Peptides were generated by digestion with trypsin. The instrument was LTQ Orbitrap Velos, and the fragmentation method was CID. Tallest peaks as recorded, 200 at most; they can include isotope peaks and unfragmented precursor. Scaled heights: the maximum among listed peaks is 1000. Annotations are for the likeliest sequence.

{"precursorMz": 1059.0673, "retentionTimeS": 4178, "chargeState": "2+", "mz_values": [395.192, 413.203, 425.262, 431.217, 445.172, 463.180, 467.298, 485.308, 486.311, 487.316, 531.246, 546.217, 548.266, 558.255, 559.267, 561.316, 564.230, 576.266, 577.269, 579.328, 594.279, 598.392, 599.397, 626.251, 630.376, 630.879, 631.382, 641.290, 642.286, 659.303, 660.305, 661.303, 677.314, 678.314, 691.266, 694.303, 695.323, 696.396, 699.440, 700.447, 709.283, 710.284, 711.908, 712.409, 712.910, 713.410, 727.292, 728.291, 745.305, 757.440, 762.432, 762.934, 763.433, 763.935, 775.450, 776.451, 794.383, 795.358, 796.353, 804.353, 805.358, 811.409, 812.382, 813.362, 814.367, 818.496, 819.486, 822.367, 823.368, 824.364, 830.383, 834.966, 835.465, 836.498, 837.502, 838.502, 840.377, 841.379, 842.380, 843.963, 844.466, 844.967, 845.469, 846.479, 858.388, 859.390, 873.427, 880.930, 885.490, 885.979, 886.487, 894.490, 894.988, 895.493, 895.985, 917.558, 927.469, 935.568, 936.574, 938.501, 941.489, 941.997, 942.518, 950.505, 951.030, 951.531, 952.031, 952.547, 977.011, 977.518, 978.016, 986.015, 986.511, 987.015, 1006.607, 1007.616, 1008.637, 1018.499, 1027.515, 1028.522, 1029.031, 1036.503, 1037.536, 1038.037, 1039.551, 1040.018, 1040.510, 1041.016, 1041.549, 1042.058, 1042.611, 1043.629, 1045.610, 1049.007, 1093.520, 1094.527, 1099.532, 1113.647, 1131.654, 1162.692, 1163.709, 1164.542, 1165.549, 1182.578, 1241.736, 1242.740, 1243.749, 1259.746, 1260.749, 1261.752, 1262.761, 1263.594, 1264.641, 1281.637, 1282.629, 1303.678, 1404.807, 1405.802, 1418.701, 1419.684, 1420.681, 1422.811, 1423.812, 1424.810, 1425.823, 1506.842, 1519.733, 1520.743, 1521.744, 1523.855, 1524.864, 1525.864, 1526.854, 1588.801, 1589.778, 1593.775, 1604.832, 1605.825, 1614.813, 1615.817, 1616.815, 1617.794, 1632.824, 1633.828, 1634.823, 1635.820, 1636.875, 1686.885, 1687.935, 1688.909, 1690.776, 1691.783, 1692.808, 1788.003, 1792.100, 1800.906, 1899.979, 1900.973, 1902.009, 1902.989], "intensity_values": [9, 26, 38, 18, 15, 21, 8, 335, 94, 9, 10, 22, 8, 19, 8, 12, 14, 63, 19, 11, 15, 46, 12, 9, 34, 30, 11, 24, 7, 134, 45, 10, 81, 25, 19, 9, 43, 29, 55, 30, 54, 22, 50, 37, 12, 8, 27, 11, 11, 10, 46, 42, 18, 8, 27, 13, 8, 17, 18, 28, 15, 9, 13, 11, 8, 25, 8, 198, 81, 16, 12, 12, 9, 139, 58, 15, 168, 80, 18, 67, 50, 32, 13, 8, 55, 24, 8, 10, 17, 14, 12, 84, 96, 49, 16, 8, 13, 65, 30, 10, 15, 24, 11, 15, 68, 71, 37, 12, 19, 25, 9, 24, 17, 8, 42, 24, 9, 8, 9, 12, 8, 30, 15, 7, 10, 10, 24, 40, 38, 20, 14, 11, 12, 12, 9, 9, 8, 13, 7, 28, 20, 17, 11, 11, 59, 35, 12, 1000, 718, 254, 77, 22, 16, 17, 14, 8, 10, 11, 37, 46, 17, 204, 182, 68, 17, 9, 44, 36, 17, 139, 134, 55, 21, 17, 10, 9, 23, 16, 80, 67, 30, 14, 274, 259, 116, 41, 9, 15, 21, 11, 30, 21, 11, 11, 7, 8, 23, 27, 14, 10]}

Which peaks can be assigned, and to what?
{"413.203": "b4-H2O", "431.217": "b4", "485.308": "y5", "486.311": "y5 iso1", "487.316": "y5 iso2", "561.316": "PVGAVH internal", "576.266": "b5-H2O", "577.269": "b5-H2O iso1", "594.279": "b5", "598.392": "y6", "599.397": "y6 iso1", "630.376": "y13++", "630.879": "y13++ iso1", "631.382": "y13++ iso2", "677.314": "b6-H2O", "678.314": "b6-H2O iso1", "695.323": "b6", "699.440": "y7", "700.447": "y7 iso1", "711.908": "y14++", "712.409": "y14++ iso1", "712.910": "y14++ iso2", "713.410": "y14++ iso3", "762.432": "y15++", "762.934": "y15++ iso1", "763.433": "y15++ iso2", "763.935": "y15++ iso3", "818.496": "y8-H2O", "834.966": "y16-H2O++", "835.465": "y16-H2O++ iso1", "836.498": "y8", "837.502": "y8 iso1", "838.502": "y8 iso2", "840.377": "b7-H2O", "841.379": "b7-H2O iso1", "842.380": "b7-H2O iso2", "843.963": "y16++", "844.466": "y16++ iso1", "844.967": "y16++ iso2", "845.469": "y16++ iso3", "858.388": "b7", "859.390": "b7 iso1", "885.490": "y17-H2O++", "885.979": "y17-NH3++", "886.487": "y17-NH3++ iso1", "894.490": "y17++", "894.988": "y17++ iso1", "895.493": "y17++ iso2", "917.558": "y9-H2O", "935.568": "y9", "936.574": "y9 iso1", "941.489": "b18-H2O++", "941.997": "b18-H2O++ iso1", "942.518": "y18-NH3++", "950.505": "b18++", "951.030": "y18++", "951.531": "y18++ iso1", "952.031": "y18++ iso2", "977.011": "b19-H2O++", "977.518": "b19-H2O++ iso1", "978.016": "b19-H2O++ iso2", "986.015": "b19++", "986.511": "b19++ iso1", "987.015": "b19++ iso2", "1006.607": "y10", "1007.616": "y10 iso1", "1036.503": "b9-H2O", "1045.610": "y11-H2O", "1093.520": "b10-H2O", "1094.527": "b10-H2O iso1", "1162.692": "y12", "1182.578": "b11", "1241.736": "y13-H2O", "1242.740": "y13-H2O iso1", "1243.749": "y13-H2O iso2", "1259.746": "y13", "1260.749": "y13 iso1", "1261.752": "y13 iso2", "1262.761": "y13 iso3", "1281.637": "b12", "1282.629": "b12 iso1", "1404.807": "y14-H2O", "1405.802": "y14-H2O iso1", "1418.701": "b13", "1422.811": "y14", "1423.812": "y14 iso1", "1424.810": "y14 iso2", "1425.823": "y14 iso3", "1506.842": "y15-NH3", "1519.733": "b14", "1520.743": "b14 iso1", "1521.744": "b14 iso2", "1523.855": "y15", "1524.864": "y15 iso1", "1525.864": "y15 iso2", "1526.854": "y15 iso3", "1604.832": "a15", "1605.825": "a15 iso1", "1614.813": "b15-H2O", "1615.817": "b15-H2O iso1", "1616.815": "b15-H2O iso2", "1632.824": "b15", "1633.828": "b15 iso1", "1634.823": "b15 iso2", "1635.820": "b15 iso3", "1800.906": "b17", "1899.979": "b18", "1900.973": "b18 iso1"}

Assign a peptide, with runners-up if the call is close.
SEITYTYPVGAVHTIPAVAK [secure, 99%]

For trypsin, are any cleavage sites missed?
No missed cleavages.